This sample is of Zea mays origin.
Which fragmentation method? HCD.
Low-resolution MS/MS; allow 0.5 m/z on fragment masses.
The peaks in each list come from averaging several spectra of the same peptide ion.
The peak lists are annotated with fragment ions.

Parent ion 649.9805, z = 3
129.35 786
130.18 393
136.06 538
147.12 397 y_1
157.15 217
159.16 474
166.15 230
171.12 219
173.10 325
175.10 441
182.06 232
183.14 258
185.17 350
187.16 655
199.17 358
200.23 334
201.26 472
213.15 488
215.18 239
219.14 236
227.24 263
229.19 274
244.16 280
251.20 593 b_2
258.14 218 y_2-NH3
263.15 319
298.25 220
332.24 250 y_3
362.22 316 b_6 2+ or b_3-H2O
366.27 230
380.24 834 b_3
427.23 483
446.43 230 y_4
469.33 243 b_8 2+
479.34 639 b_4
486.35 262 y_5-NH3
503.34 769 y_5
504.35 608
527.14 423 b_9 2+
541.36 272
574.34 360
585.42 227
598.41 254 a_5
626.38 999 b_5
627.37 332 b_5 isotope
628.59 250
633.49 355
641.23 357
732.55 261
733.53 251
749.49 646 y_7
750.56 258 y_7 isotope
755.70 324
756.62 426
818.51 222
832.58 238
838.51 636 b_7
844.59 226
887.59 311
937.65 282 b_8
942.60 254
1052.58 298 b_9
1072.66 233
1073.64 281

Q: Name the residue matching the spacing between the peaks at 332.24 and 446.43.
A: The residue mass of asparagine (N) is 114.04, which matches the gap of 114.19.

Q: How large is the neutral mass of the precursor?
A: Take the m/z, subtract 1.00728, multiply what remains by 3, and you get 1946.920 Da.

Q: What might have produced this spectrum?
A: LHEVFPDVDM[+15.9949]VFGNGQK - almost certain, 99%